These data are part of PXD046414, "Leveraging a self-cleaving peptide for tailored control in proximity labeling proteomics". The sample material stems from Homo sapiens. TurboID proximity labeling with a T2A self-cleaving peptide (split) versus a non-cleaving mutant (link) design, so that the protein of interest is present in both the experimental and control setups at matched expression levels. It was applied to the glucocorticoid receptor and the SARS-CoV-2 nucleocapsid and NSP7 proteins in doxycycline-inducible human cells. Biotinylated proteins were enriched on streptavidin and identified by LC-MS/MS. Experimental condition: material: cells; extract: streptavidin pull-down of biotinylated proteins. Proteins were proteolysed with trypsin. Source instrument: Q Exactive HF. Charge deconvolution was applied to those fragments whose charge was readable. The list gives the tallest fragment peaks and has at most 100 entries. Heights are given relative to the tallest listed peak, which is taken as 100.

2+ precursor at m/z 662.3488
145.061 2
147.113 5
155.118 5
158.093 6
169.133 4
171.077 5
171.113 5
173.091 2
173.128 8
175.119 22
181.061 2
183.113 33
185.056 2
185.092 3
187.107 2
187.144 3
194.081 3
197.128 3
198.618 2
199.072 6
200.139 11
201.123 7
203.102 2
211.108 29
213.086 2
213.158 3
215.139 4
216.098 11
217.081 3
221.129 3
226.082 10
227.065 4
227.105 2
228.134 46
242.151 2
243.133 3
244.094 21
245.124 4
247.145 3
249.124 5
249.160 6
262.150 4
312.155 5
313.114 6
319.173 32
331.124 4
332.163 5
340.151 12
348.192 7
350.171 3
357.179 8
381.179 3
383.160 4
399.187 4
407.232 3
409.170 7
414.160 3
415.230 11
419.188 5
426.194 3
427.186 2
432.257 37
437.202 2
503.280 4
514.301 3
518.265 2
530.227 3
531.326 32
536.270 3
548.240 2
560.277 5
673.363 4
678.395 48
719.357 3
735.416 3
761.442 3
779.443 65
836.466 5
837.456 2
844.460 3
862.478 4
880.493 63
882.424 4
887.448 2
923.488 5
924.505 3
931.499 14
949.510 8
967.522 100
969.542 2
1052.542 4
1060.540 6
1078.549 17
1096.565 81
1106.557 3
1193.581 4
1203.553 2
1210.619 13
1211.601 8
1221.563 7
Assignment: LNESTTFVLGSR 99%
Mass error: +0.0 ppm
Intensity explained: 75%
Backbone bonds with an ion: 11 of 11
From protein: Deoxynucleotidyltransferase terminal-interacting protein 1 (DNTTIP1, Q9H147)
Location: 207-218
Stretches of unproven order: none
Peak identities:
y1	175.12
y2	262.15
y3	319.17
y4	432.26
y5	531.33
y6	678.40
y7	779.44
y8	880.49
y9	967.52
y10	1096.57
y11	1210.62
b2	228.13
b3	357.18
y1-17	158.09
y2-17	245.12
y4-17	415.23
y5-17	514.30
y8-18	862.48
y9-18	949.51
y10-18	1078.55
y11-17	1193.58
b2-17	211.11
b3-17	340.15
b4-17	427.19
a2	200.14
GS internal	145.06
LG internal	171.11
TT-18 internal	185.09
ES-18 internal	199.07
TT internal	203.10
VL internal	213.16
NE-28 internal	216.10
ES internal	217.08
TF-28 internal	221.13
NE-18 internal	226.08
NE internal	244.09
FV internal	247.15
TF internal	249.12
NES-18 internal	313.11
NES internal	331.12
TTF-18 internal	332.16
TFV internal	348.19
TTF internal	350.17
STTF internal	437.20